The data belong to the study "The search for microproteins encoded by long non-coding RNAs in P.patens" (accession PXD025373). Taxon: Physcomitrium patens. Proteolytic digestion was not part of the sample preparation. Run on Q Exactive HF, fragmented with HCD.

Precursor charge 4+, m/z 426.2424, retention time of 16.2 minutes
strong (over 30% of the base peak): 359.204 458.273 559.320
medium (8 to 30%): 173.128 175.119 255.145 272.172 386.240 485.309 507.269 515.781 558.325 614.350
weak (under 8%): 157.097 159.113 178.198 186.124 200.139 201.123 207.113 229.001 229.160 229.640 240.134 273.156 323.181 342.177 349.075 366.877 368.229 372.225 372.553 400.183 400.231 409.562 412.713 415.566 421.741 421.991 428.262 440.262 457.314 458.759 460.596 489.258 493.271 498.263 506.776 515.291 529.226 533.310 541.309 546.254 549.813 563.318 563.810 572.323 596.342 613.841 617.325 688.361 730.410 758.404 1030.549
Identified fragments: y1 +R 175.119, y2 +P 272.172, y3 +S 359.204, y4 +V 458.273, y4²⁺ 229.640, y5 +T 559.320, b3 +SGK 273.156, b4 +L 386.240, b5 +V 485.309, b6 +E 614.350, b9²⁺ +KSS 458.759, b10 +N 1030.549, b10²⁺ 515.781, b11²⁺ +I 572.323, b12³⁺ +T 415.566, y3-NH3 342.177, y4-H2O 440.262, y5-H2O 541.309, b3-H2O 255.145, b4-H2O 368.229, b6-H2O 596.342, b10-H2O²⁺ 506.776, b10-NH3²⁺ 507.269, b11-H2O²⁺ 563.318, b11-NH3²⁺ 563.810, b12-H2O²⁺ 613.841, a5 457.314, p-H2O⁴⁺ 421.741, p-NH3⁴⁺ 421.991, int(TV-CO) 173.128, int(GK) 186.124, int(TV) 201.123
First choice: SGKLVEKSSNITVSPR (99%)
Modified residues: none
Intensity explained: 77%
Bonds covered: 11 of 15
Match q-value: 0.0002
Protein: Photosystem I reaction center subunit III (LOC112275231, A0A2K1IN36)
Residues: 231-246
Precursor neutral mass: 1700.940 Da
Residues whose order the peaks leave open: S1-K3, K7-S9